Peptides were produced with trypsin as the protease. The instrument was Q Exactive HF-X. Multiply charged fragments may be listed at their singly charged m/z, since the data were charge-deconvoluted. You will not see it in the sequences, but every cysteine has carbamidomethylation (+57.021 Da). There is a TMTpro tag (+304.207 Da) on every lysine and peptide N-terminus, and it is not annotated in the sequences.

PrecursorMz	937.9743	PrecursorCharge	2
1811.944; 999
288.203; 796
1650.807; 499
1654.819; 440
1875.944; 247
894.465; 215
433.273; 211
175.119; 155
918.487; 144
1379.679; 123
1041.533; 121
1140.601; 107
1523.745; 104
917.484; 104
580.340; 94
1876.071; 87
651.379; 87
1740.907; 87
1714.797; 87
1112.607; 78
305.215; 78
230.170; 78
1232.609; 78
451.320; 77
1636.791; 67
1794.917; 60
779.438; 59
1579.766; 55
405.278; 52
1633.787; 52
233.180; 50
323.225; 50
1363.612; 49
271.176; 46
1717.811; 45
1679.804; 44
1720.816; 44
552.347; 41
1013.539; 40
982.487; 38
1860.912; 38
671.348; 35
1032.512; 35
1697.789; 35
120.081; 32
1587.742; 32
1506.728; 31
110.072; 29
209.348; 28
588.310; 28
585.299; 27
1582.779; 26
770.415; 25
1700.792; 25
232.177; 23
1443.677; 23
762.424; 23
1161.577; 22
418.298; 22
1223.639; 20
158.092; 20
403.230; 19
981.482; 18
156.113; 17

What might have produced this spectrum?
QFAQDFVM(ox)NADIR (0.99)

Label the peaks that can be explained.
120.081 [immonium F] | 158.092 [y1-NH3] | 175.119 [y1] | 271.176 [y2-NH3] | 288.203 [y2] | 305.215 [intact tag] | 403.230 [y3] | 405.278 [a1] | 433.273 [b1] | 552.347 [a2] | 580.340 [b2] | 588.310 [y5] | 651.379 [b3] | 671.348 [y6-CH4SO] | 770.415 [y7-CH4SO] | 779.438 [b4] | 894.465 [b5] | 917.484 [y8-CH4SO] | 981.482 [y8] | 1013.539 [a6] | 1032.512 [y9-CH4SO] | 1041.533 [b6] | 1112.607 [a7] | 1140.601 [b7] | 1223.639 [b8-CH4SO] | 1523.745 [b11-CH4SO] | 1587.742 [b11]

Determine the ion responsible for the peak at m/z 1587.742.
For m/z 1587.742, the assignment is b11: the first 11 residues (QFAQDFVMNAD), charge 1+.